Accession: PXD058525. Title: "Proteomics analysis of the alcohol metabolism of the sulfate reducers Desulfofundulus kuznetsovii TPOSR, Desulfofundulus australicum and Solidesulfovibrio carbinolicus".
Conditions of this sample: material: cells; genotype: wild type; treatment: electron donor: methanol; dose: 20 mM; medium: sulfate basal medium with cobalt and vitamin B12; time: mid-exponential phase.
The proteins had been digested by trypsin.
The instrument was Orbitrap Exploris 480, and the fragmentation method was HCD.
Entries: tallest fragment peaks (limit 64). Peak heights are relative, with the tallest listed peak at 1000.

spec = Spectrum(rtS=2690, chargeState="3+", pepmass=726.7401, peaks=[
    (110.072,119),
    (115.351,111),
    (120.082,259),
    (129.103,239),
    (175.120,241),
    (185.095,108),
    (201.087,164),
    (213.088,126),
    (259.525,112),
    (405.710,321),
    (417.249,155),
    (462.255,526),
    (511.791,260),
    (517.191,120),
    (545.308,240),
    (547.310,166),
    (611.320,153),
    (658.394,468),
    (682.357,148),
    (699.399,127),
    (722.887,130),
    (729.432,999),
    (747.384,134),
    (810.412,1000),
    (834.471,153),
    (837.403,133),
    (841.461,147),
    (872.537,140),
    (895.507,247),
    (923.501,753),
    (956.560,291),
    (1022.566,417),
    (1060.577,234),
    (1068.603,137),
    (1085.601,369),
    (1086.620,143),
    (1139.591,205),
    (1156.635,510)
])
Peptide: RPEIDAQLVAENIALQLER
Conf.: 99%
Mods: none | Calculated mass: 2177.1804 Da | Error: +8.3 ppm | Share of listed intensity explained: 72% | Bond coverage: 12 of 18 | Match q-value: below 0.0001 | From protein: Small ribosomal subunit protein uS3 (rpsC, A0A4P6HMI5) | Protein positions: 107-125 | Neutral mass: 2177.198 Da | Residues whose order the peaks leave open: R1-D5, N12-I13, L17-E18
Ions assigned: [(175.120, "y1"), (201.087, "AE internal"), (405.710, "b7²⁺"), (417.249, "y3"), (462.255, "b8²⁺"), (511.791, "b9²⁺"), (545.308, "y4"), (547.310, "b10²⁺"), (611.320, "b5"), (658.394, "y5"), (682.357, "b6"), (729.432, "y6"), (810.412, "b7"), (895.507, "a8"), (923.501, "b8"), (956.560, "y8"), (1022.566, "b9"), (1085.601, "y9"), (1156.635, "y10")]